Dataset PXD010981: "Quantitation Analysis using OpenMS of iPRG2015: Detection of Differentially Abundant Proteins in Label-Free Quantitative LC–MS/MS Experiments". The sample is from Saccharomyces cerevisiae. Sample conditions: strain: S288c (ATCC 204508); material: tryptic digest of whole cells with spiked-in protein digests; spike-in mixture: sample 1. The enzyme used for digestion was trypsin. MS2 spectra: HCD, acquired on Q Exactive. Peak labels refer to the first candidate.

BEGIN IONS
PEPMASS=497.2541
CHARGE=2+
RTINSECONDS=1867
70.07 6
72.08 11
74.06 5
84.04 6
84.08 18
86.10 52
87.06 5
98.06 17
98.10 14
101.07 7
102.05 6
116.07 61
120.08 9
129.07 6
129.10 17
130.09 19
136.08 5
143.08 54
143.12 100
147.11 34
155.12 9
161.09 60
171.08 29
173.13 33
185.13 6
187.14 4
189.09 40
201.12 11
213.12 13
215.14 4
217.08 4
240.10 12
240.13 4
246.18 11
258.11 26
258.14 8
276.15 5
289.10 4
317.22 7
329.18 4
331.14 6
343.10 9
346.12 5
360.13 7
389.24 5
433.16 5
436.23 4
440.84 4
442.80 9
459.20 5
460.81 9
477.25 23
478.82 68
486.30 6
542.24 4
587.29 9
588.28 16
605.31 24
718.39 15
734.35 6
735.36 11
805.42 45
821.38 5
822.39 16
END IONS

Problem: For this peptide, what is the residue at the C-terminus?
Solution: Lysine, i.e. K.

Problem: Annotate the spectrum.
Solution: 147.11 [y1 +K], 246.18 [y2 +V], 317.22 [y3 +A], 477.25 [y4 +C[Carbamidomethyl]], 605.31 [y5 +Q], 718.39 [y6 +I], 805.42 [y7 +S], 189.09 [b2 +ST], 129.10 [y1-H2O], 130.09 [y1-NH3], 588.28 [y5-NH3], 171.08 [b2-H2O], 258.11 [b3-H2O], 161.09 [a2], 329.18 [int SIQ], 331.14 [int C[Carbamidomethyl]AV], 360.13 [int QC[Carbamidomethyl]A], 459.20 [int QC[Carbamidomethyl]AV], 72.08 [immonium V], 74.06 [immonium T], 84.04 [immonium Q-NH3], 84.08 [immonium K-NH3], 86.10 [immonium L/I], 101.07 [immonium Q]

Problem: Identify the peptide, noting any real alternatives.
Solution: STSIQC[Carbamidomethyl]AVK
Posterior probability: 99%

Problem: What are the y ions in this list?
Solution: y1, y2, y3, y4, y5, y6 and y7.

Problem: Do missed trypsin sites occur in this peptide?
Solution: None present.